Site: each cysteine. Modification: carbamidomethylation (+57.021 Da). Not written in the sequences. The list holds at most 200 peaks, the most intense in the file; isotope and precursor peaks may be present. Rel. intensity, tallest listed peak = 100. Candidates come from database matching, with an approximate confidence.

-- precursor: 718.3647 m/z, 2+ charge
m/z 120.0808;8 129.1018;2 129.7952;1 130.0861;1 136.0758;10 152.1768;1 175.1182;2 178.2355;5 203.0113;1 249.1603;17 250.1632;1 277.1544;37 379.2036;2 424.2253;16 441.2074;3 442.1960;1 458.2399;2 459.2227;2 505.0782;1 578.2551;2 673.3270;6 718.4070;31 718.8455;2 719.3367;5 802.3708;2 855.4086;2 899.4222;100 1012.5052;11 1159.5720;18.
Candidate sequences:
1. LYFLPENTPEGR	very high, 99%
Modified residues: none
Formula: C66H98N16O20
Calculated monoisotopic mass: 1434.7143 Da
Mass error: +0.4 ppm
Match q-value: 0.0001
Source protein: AT-rich interactive domain-containing protein 5B-like (LOC113496683, A0A7E5VU49)
Measured neutral mass: 1434.715 Da
Order not shown by the fragments: L1-Y2, N7-T8, P9-G11
Fragment matches: 120.0808 immonium F, 136.0758 immonium Y, 175.1182 y1, 249.1603 a2, 250.1632 a2 isotope, 277.1544 b2, 424.2253 b3, 441.2074 y4-NH3, 442.1960 internal-PENT, 458.2399 y4, 673.3270 y6, 802.3708 y7, 899.4222 y8, 1012.5052 y9, 1159.5720 y10

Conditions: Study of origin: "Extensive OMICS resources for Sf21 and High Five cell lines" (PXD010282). The study's record names Spodoptera frugiperda and Trichoplusia ni. Recorded for this sample: strain: High Five; material: cells; extract: tryptic peptides, high pH reversed-phase prefractionated; method: MaxQuant Andromeda peak list, HCD FTMS. Protease for the digest: trypsin. Note that fragments of known charge are reported as if singly charged.